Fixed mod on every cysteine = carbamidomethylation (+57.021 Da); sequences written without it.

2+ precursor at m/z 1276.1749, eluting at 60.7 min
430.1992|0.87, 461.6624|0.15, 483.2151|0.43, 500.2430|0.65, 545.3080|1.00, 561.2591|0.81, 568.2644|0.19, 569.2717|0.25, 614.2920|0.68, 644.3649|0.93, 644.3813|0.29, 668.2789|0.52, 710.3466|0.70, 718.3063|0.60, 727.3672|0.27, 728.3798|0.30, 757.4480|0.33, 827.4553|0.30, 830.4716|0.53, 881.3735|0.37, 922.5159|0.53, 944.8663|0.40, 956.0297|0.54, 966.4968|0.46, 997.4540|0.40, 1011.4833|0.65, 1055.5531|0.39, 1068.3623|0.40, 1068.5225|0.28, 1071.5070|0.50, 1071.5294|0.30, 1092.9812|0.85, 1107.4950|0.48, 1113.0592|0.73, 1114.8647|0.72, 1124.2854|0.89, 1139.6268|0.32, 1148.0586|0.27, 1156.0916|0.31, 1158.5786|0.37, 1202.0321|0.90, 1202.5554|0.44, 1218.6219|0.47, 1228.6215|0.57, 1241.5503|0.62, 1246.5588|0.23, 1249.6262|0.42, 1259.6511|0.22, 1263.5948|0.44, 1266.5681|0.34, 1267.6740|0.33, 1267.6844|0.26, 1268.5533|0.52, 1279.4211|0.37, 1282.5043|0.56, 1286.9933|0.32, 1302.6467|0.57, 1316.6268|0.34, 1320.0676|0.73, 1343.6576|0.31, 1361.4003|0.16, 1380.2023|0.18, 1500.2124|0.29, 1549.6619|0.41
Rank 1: QLSGNNIVIDPVTNAEEIVELQR (confidence 0.90)
Formula: C109H183N31O39 | Calculated monoisotopic mass: 2550.3289 Da | Precursor error: +2.5 ppm | Matched intensity: 20% | Bond coverage: 6 of 22 | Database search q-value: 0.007 | Organism: Candidatus Lokiarchaeum | Measured neutral mass: 2550.335 Da | Residues the ladder does not order: Q1-N5, V8-E17, E20-R23
Identified fragments: {"y4": 545.3080, "y5 +V": 644.3649, "y6 +I": 757.4480, "b5": 500.2430, "b6 +N": 614.2920, "b7 +I": 727.3672, "b5-NH3": 483.2151, "b7-NH3": 710.3466, "b9-NH3": 922.5159, "parent-NH3^2+": 1267.6740}

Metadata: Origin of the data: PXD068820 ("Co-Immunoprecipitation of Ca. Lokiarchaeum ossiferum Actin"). Sample organism: Candidatus Lokiarchaeum ossiferum. Experimental condition: material: formaldehyde-crosslinked cell lysate; treatment: IgG beads (control); extract: immunoprecipitation, on-bead digest. The protein sample was treated with trypsin for digestion. These spectra were measured on timsTOF HT.